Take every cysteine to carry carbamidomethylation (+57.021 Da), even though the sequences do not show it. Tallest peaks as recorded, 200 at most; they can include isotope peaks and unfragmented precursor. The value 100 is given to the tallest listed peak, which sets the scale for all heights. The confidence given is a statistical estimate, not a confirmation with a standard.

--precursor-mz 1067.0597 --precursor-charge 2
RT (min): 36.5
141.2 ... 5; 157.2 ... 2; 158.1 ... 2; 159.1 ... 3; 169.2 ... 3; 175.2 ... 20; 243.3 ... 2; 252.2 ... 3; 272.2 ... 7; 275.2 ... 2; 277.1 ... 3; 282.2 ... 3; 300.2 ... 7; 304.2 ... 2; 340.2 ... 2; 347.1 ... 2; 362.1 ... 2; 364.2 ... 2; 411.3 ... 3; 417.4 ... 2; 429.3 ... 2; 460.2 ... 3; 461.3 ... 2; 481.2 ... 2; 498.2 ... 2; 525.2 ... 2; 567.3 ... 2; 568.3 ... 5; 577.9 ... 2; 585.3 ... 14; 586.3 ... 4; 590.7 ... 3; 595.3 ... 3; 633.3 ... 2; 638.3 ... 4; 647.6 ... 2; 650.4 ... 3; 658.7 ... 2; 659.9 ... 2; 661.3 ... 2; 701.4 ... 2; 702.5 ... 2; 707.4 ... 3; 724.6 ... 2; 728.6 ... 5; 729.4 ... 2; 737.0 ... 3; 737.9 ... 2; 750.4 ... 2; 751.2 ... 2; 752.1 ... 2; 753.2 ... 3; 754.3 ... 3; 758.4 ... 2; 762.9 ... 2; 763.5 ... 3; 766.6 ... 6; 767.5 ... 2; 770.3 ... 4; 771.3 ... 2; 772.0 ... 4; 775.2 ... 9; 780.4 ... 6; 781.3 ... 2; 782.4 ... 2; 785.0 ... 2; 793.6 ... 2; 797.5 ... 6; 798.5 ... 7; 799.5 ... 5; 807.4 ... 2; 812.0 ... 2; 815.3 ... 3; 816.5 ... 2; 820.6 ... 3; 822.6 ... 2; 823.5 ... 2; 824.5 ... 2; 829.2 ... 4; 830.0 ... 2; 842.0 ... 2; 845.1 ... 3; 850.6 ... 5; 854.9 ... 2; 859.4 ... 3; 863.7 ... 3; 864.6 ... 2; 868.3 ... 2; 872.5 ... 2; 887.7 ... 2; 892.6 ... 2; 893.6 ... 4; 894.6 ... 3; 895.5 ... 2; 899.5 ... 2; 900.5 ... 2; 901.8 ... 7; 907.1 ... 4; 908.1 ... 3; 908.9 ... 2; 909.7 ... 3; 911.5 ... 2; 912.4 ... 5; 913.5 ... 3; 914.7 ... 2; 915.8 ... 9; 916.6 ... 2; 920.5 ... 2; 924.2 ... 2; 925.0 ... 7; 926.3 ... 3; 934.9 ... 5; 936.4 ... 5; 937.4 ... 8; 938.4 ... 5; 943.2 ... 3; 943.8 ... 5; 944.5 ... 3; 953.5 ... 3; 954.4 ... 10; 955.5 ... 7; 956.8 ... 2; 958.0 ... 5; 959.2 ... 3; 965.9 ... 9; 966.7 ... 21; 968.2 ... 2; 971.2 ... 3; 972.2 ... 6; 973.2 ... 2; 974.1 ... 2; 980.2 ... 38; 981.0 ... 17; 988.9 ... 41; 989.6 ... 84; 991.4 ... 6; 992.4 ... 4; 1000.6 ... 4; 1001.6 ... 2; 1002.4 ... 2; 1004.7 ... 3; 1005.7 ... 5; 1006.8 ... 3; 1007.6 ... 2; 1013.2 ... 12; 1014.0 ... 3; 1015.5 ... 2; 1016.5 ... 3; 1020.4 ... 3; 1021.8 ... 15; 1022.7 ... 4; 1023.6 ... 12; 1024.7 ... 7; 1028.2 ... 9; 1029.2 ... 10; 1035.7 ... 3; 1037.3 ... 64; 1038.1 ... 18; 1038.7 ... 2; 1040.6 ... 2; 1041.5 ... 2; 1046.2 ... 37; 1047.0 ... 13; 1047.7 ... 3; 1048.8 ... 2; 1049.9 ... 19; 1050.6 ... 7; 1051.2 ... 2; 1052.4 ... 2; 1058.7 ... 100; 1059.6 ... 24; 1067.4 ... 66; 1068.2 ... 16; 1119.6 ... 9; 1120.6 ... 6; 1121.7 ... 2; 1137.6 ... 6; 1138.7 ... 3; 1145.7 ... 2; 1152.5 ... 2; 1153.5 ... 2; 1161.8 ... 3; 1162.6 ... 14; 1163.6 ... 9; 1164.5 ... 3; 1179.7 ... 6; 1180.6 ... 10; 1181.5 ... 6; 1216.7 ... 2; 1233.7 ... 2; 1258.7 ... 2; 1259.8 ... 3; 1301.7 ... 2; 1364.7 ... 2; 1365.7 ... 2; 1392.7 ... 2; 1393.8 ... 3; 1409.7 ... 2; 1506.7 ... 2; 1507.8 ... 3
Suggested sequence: LWCNSHRPELVRPALER (confidence 99%)
Modified residues: only the fixed ones; Chemical formula: C93H149N31O25S; Share of listed intensity explained: 17%; Bond coverage: 9 of 16; Protein's organism: Homo sapiens; Precursor neutral mass: 2132.105 Da; Residues the ladder does not order: L1-W2, N4-H6, P8-E9, L10-V11, P13-L15
Peak annotations:
y(1)	175.2
y(5)	585.3
y(8)	953.5
y(10)	1179.7
b(2)	300.2
b(3)	460.2
b(6)	798.5
b(7)	954.4
b(9)	1180.6
b(11)	1392.7
b(12)++	775.2
b(15)++	915.8
b(16)++	980.2
b(2)-H2O	282.2
b(7)-NH3	937.4
a(2)	272.2
a(6)	770.3
a(8)	1023.6
b(9)-H2O or y(10)-NH3	1162.6
imm. W	159.1
y(5) M+1	586.3
b(7)-NH3 M+1	938.4
b(7) M+1	955.5
b(9) M+1	1181.5
b(11) M+1	1393.8

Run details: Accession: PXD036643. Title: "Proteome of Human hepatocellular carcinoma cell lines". The origin of the sample is Homo sapiens. Recorded for this sample: run type: fraction series; strain: HCCLM3; material: cultured cells; health: hepatocellular carcinoma; medium: DMEM with 10% fetal bovine serum; extract: whole-cell lysate tryptic peptides, high-pH reversed-phase fractionated; fraction: 6. Proteins were proteolysed with trypsin. Spectra were acquired by HCD fragmentation; the instrument was Q Exactive HF. MS2 resolution: low (0.5 m/z tolerance).